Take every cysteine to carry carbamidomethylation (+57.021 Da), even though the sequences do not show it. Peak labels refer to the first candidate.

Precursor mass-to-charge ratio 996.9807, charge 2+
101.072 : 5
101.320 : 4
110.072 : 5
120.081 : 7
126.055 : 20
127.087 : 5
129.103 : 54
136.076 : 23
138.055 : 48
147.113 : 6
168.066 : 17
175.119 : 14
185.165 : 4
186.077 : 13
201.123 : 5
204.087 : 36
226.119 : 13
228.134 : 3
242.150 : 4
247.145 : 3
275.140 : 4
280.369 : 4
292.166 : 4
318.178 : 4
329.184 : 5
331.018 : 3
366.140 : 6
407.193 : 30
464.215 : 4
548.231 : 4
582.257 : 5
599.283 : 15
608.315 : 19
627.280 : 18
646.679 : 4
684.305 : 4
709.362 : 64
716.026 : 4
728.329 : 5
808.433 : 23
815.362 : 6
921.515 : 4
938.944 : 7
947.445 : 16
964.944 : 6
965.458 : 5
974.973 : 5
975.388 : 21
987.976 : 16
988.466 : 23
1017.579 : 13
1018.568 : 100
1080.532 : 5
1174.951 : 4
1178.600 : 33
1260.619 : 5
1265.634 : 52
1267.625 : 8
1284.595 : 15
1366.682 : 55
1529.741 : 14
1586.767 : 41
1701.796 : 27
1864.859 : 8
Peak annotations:
y5 608.32
y6 709.36
y7 808.43
y8 921.52
y9 1018.57
y10 1178.60
y11 1265.63
y12 1366.68
y13 1529.74
y14 1586.77
y15 1701.80
y16 1864.86
b2 292.17
b3 407.19
b4 464.22
b5 627.28
b6 728.33
b7 815.36
b8 975.39
b11 1284.60
b2-NH3 275.14
a5 599.28
precursor-H2O²⁺ 987.98
precursor-NH3²⁺ 988.47
internal VT 201.12
Imm-Y 136.08
Likeliest peptide: KYDGYTSCPLVTGYNRV
Assignment confidence: 0.99
Mods: only the fixed ones
Formula: C88H133N23O28S
Theoretical neutral mass: 1991.9411 Da
Precursor error: +2.9 ppm
Bond coverage: 12 of 16
Protein match: Sulfide:quinone oxidoreductase, mitochondrial (SQOR, Q9Y6N5)
Species: Homo sapiens

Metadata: The material is from Homo sapiens. Sample details: material: stimulated saliva; extract: LysC and trypsin digest; method: nano-LC C18 reversed phase, Q Exactive HF, top12 DDA HCD. These are HCD spectra.